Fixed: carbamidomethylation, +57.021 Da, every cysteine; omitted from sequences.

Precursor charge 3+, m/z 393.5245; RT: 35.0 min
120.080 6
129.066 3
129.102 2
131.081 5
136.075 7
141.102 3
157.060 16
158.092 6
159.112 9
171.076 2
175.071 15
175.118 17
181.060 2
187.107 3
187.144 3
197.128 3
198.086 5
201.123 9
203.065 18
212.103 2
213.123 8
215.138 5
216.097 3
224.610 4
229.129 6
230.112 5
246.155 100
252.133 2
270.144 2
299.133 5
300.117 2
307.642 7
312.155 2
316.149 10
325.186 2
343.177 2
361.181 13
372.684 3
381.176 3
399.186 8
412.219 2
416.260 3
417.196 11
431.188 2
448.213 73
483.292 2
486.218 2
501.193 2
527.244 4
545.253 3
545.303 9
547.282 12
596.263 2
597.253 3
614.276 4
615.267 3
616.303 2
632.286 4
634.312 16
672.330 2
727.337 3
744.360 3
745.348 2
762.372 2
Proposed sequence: SDLTQSVSDAR - 99%
Chemical formula: C46H79N15O21
Precursor mass error: -4.9 ppm
Cleavages seen: 9 of 10
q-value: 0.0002
Source protein: Uncharacterized protein (NVIE_016730, A0A060HR06)
Measured neutral mass: 1177.552 Da
Order not fixed by the main ion series: S1-D2
Fragment ions:
mz,ion
158.092,y1-NH3
159.112,int. SV-CO
175.071,a2
175.118,y1
187.107,int. SV
187.144,int. LT-CO
197.128,int. LT-H2O
203.065,b2
212.103,int. TQ-H2O
215.138,int. LT
216.097,y4-NH3++
224.610,y4++
229.129,y2-NH3
230.112,int. TQ
246.155,y2
316.149,b3
361.181,y3
372.684,y7-H2O++
399.186,b4-H2O
417.196,b4
431.188,y4-NH3
448.213,y4
527.244,b5-H2O
545.253,b5
547.282,y5
614.276,b6-H2O
616.303,y6-H2O
632.286,b6
634.312,y6
744.360,y7-H2O
745.348,y7-NH3
762.372,y7

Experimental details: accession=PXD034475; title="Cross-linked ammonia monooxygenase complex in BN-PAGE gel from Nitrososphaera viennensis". The sample originates from Nitrososphaera viennensis EN76. Conditions of this sample: strain: EN76; material: membrane protein complex (ammonia monooxygenase band); treatment: DSSO cross-linking; medium: freshwater medium with ammonium chloride and pyruvate, continuous culture; extract: DDM membrane extract, BN-PAGE band 7. Proteins were subjected to digestion with trypsin. Which instrument and fragmentation? Q Exactive HF and HCD.